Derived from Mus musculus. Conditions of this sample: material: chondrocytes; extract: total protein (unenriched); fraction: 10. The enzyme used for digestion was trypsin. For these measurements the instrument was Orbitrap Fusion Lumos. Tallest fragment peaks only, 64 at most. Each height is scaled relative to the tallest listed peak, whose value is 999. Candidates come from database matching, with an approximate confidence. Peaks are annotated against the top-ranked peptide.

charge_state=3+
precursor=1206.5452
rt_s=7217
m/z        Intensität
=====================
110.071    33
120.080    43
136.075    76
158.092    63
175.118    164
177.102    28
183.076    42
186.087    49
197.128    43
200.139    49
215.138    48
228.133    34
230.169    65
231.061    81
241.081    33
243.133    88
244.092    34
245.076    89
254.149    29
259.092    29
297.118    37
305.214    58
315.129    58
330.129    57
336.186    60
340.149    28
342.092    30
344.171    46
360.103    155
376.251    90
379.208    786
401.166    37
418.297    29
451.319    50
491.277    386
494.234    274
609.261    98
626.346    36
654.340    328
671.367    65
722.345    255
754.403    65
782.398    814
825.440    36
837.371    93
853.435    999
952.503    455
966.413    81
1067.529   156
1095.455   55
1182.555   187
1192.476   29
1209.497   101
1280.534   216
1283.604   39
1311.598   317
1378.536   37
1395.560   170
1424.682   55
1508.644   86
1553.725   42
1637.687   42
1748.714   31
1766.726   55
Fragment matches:
ion	m/z
imm(F)	120.080
imm(Y)	136.075
y1-NH3	158.092
y1	175.118
AN internal	186.087
NI-CO internal	200.139
EI-CO internal	215.138
NI internal	228.133
DD internal	231.061
EE-H2O internal	241.081
EI internal	243.133
NE internal	244.092
DE internal	245.076
EE internal	259.092
EAN-H2O internal	297.118
intact tag	305.214
EAN internal	315.129
VDD internal	330.129
DDE-H2O internal	342.092
DDE internal	360.103
b1	376.251
y3	379.208
AVDD internal	401.166
b2	491.277
y4	494.234
y5	609.261
a3	626.346
b3	654.340
y6	722.345
a4	754.403
b4	782.398
a5	825.440
y7	837.371
b5	853.435
b6	952.503
y8	966.413
b7	1067.529
y9	1095.455
b8	1182.555
y10-NH3	1192.476
y10	1209.497
y11	1280.534
a9	1283.604
b9	1311.598
y12-NH3	1378.536
y12	1395.560
b10	1424.682
y13	1508.644
b11	1553.725
y14	1637.687
y15-H2O	1748.714
y15	1766.726
Call: [TMTpro]-ADYQAVDDEIEANIEEIDANEEDIDDGFR
Assignment confidence: 99%
Modifications: a TMTpro tag on the N-terminus | Monoisotopic mass: 3616.6137 Da | Precursor mass error: +0.0 ppm | Share of listed intensity explained: 94% | Bond coverage: 25 of 28 | Order taken from the database: A12-I14, G27-F28